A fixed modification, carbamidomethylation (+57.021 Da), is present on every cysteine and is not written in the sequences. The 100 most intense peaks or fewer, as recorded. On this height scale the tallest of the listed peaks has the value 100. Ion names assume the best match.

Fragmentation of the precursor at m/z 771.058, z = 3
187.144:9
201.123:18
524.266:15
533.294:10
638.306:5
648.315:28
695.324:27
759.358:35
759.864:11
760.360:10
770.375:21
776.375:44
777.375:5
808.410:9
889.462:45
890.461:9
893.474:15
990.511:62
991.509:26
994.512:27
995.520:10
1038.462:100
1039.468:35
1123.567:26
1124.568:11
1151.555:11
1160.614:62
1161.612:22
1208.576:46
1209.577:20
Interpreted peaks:
- 533.294: y5
- 648.315: y6
- 776.375: y7
- 889.462: y8
- 990.511: y9
- 1160.614: y11
- 524.266: b4
- 638.306: b5
- 695.324: b6
- 808.410: b7
- 1038.462: b9
- 1151.555: b10
- 1208.576: b11
- 759.358: y7-NH3
- 760.360: y7-NH3 isotope
- 777.375: y7 isotope
- 890.461: y8 isotope
- 991.509: y9 isotope
- 1039.468: b9 isotope
- 1161.612: y11 isotope
- 1209.577: b11 isotope
Interpretation: HCLLNGLDDIGLTLQDSDAIK (firm)
Mods: only the fixed ones
Calculated mass: 2310.1526 Da
Protein match: 3-isopropylmalate dehydratase small subunit (leuD, Q88LE7)
Position in protein: 177-197
Protein's organism: Pseudomonas putida
Residues the ladder does not order: H1-L4, S17-K21

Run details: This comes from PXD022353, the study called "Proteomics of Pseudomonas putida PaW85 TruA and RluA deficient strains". This one is from Pseudomonas putida KT2440. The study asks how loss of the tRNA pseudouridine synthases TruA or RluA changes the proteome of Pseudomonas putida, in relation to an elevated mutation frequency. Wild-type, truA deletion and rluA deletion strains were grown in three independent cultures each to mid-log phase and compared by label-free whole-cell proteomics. The sample: strain: PaW85 (KT2440 isogenic); material: whole cells; genotype: rluA deletion; medium: M9 glucose + casamino acids; time: mid-log phase. The sample was digested using trypsin. Recorded on LTQ Orbitrap XL.